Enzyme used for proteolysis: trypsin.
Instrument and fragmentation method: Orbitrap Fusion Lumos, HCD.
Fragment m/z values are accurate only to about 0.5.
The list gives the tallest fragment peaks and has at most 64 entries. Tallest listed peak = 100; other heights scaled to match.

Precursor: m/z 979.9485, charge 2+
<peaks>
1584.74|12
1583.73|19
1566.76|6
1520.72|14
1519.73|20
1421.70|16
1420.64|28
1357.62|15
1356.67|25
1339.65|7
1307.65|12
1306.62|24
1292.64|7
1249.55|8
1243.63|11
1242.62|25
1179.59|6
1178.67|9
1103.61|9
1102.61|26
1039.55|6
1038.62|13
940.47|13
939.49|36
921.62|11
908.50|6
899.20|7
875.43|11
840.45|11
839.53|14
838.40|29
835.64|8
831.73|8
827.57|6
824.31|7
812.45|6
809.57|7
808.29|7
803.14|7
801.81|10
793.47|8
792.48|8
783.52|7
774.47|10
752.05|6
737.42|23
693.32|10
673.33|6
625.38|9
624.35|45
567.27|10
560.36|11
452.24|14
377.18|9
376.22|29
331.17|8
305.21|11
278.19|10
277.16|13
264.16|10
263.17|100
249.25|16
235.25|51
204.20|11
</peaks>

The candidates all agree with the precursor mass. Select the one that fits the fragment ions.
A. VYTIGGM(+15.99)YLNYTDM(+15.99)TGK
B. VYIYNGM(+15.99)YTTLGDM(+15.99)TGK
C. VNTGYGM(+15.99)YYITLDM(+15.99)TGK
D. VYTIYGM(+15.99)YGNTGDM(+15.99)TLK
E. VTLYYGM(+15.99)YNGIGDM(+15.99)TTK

It is B, VYIYNGM(+15.99)YTTLGDM(+15.99)TGK.

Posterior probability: 0.99
Peak annotations: y2 (204.20); a2 (235.25); b2 (263.17); y3 (305.21); b3 (376.22); b3 isotope (377.18); y4 (452.24); y5 (567.27); y6 (624.35); b6-NH3 (693.32); y7 (737.42); y14-H2O(2+) (783.52); y14(2+) (792.48); y8 (838.40); y8 isotope (839.53); y16-H2O(2+) or y9-H2O (921.62); y9 (939.49); y9 isotope (940.47); y10 (1102.61); y10 isotope (1103.61); y11 (1249.55); y12 (1306.62); y12 isotope (1307.65); y13 (1420.64); y13 isotope (1421.70); y14-NH3 (1566.76); y14 (1583.73); y14 isotope (1584.74)